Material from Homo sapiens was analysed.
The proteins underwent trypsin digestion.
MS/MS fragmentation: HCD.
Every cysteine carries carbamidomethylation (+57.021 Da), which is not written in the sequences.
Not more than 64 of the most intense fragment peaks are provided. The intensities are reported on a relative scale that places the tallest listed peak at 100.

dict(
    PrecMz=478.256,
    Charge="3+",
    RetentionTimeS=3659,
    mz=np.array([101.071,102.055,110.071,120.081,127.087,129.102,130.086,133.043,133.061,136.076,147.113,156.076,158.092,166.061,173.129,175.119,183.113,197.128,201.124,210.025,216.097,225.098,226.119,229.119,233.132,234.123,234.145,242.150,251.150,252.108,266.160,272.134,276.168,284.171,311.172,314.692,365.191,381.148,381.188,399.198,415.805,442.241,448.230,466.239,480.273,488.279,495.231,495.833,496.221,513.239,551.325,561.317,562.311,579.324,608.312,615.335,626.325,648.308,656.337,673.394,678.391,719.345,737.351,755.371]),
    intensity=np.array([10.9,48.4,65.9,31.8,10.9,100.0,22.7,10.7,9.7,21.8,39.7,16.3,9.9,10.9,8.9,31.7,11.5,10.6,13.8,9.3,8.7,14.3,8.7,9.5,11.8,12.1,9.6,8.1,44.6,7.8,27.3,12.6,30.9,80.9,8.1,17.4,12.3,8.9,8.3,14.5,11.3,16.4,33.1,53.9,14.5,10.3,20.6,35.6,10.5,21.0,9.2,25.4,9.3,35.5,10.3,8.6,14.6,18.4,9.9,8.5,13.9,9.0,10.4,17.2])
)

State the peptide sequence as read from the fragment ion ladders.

The uncharged mass of the precursor at m/z 478.256 (3+) is 1431.746 Da.

y series, C-terminal end first, starting from the mass of water plus a proton (19.018):
y1 147.113: +128.095 = K
y2 284.171: +137.058 = H
y3 399.198: +115.027 = perhaps D
y4 513.239: +114.041 = N
y5 626.325: +113.086 = L/I
y6 755.371: +129.046 = E
Last y ion to whole peptide (MH+): 677.38 = a gap of unknown composition

Series: b; read from: N-terminus; start: a proton (1.007):
b2 251.150: +250.143 = a gap (could be H + L/I, in either order)
b3 365.191: +114.041 = N
b4 466.239: +101.048 = T
b5 579.324: +113.085 = L/I
b6 678.391: +99.067 = V

Reading, N- to C-terminus: <250.143>NTLVELN<115.027>HK (unresolved stretches are given as masses). L = Leu or Ile.

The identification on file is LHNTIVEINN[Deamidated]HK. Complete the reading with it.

LH weighs 250.143, for the gap of 250.143.
N[Deamidated] weighs 115.027, for the gap of 115.027.
Its calculated mass is 1431.747 Da, and the precursor gives 1431.746.

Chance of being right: 95%
Competing matches: LHNTIVEIN[Deamidated]NHK (confidence 5%)
Annotated peaks (best match):
imm(E)	102.055
imm(H)	110.071
y(1)-H2O	129.102
y(1)-NH3	130.086
y(1)	147.113
internal VE-CO	201.124
internal NT	216.097
internal VE	229.119
b(2)	251.150
internal HN	252.108
y(2)-H2O	266.160
y(2)	284.171
b(3)	365.191
y(3)-H2O	381.188
y(3)	399.198
b(4)-H2O	448.230
b(4)	466.239
y(4)-H2O	495.231
y(4)	513.239
a(5)	551.325
b(5)-H2O	561.317
b(5)	579.324
y(5)	626.325
b(6)	678.391
y(6)-H2O	737.351
y(6)	755.371